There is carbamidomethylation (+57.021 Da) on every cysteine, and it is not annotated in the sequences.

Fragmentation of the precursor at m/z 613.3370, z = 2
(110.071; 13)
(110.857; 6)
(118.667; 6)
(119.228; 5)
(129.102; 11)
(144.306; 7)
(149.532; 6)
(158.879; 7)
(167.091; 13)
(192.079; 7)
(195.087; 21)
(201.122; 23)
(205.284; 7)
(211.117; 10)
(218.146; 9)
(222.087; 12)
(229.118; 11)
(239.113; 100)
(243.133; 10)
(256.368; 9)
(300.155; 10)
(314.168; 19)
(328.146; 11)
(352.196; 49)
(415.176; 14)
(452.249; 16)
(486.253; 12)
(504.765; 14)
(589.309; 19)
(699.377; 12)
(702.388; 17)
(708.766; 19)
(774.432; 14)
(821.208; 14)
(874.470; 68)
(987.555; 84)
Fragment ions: y2 +AK = 218.146, y4 +YA = 452.249, y5 +H = 589.309, y6 +L = 702.388, y8 +TA = 874.470, y9 +L = 987.555, b2 +TH = 239.113, b3 +L = 352.196, b7 = 774.432, b9^2+ +YA = 504.765, y1-18 = 129.102, y2-17 = 201.122, a2 = 211.117, immonium H = 110.071
Proposed peptide: THLTALHYAAK
Estimated probability: 99%
Monoisotopic mass: 1224.6615 Da | Mass error: -1.7 ppm | Source protein: Ankyrin repeat domain-containing protein 16 (ANKRD16, Q6P6B7) | Location: 273-283 | Order not shown by the fragments: T1-H2, T4-A5, Y8-A9, A10-K11

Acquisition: The sample is from Homo sapiens. For these spectra the fragmentation method was HCD.